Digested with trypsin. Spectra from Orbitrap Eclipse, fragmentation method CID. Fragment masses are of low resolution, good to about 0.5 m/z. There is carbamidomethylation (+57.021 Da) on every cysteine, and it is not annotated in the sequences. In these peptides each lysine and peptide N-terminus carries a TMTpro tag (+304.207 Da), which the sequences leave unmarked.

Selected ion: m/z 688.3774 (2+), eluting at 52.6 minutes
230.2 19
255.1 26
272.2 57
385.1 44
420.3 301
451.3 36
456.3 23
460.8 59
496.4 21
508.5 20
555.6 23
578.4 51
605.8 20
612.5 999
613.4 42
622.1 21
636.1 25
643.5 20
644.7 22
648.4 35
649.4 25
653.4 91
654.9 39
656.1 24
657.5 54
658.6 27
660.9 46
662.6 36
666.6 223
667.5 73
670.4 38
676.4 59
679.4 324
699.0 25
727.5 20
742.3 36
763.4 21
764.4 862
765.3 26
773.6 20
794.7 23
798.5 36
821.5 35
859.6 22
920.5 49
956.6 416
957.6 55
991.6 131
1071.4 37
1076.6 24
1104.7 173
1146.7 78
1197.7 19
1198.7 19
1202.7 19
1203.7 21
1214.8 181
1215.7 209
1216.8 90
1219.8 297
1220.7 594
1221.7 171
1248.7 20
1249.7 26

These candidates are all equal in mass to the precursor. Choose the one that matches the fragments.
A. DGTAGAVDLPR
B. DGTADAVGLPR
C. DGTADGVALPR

Answer: C, DGTADGVALPR. b and y ions matched to peaks: 11 for A, 12 for B and 16 for C.

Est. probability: 99%
Interpreted peaks:
y6 612.5
b5 764.4
y10 956.6
p-H2O(2+) 679.4
b1 420.3
b9 1104.7
b8 991.6
y2 272.2
y10+i 957.6
b3 578.4
b7 920.5
y6+i 613.4
y8 798.5
b6 821.5
b5+i 765.3
y2-NH3 255.1
b4 649.4
a9 1076.6
y5 555.6
y4 456.3
y7 727.5